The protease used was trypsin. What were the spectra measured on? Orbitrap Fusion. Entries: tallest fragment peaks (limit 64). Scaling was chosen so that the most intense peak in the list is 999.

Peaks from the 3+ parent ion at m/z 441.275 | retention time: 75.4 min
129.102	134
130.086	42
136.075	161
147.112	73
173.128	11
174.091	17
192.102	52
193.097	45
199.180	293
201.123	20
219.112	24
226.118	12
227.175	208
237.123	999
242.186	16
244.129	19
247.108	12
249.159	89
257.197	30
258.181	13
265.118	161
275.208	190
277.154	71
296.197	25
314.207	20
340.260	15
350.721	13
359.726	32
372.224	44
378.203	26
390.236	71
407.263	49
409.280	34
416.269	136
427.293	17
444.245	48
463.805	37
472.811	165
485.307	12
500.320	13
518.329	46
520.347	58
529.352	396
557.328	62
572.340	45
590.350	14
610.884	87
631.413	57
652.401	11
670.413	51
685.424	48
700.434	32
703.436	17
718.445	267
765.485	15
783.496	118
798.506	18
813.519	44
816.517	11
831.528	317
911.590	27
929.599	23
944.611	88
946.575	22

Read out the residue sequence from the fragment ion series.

The uncharged mass of the precursor at m/z 441.275 (3+) is 1320.803 Da.

We read the y series from the C-terminus, starting from water plus a proton (19.018):
y1 147.112: +128.094 = K
y2 275.208: +128.096 = K
y3 390.236: +115.028 = D
y4 518.329: +128.093 = K
y5 631.413: +113.084 = L/I
y6 718.445: +87.032 = S
y7 831.528: +113.083 = L/I
y8 944.611: +113.083 = L/I
From the end of the y ladder to the whole peptide (MH+): 377.20 = a gap that this step does not resolve

In the b series, reading runs from the N-terminus and begins at a proton (1.007):
b2 265.118: +264.111 = a gap, perhaps T + Y
b3 378.203: +113.085 = L/I

Putting the steps together: [264.111 Da]LLLSLKDKK. This is not a full sequence. L stands for leucine or isoleucine, which have the same mass.

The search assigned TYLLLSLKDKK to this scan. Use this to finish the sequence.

The gap of 264.111 is TY, calculated 264.111.
Its calculated mass is 1320.802 Da, and the precursor gives 1320.803.

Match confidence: high
Fragment assignments: 129.102 = y1-H2O+, 130.086 = y1-NH3+, 136.075 = imm Y, 147.112 = y1+, 173.128 = int. LS-CO, 199.180 = int. LL-CO, 201.123 = int. LS, 227.175 = int. LL, 237.123 = a2+, 242.186 = int. LK, 244.129 = int. KD, 247.108 = b2-H2O+, 249.159 = int. YL-CO, 257.197 = y2-H2O+, 258.181 = y2-NH3+, 265.118 = b2+, 275.208 = y2+, 277.154 = int. YL, 296.197 = int. LLS-H2O, 314.207 = int. LLS, 340.260 = int. LLL, 350.721 = y6-H2O++, 359.726 = y6++, 372.224 = y3-H2O+, 378.203 = b3+, 390.236 = y3+, 407.263 = y7-H2O++, 416.269 = y7++, 427.293 = int. LLLS, 444.245 = int. SLKD, 463.805 = y8-H2O++, 472.811 = y8++, 485.307 = int. LKDK, 500.320 = y4-H2O+, 518.329 = y4+, 520.347 = y9-H2O++, 529.352 = y9++, 610.884 = y10++, 631.413 = y5+, 700.434 = y6-H2O+, 718.445 = y6+, 813.519 = y7-H2O+, 831.528 = y7+, 944.611 = y8+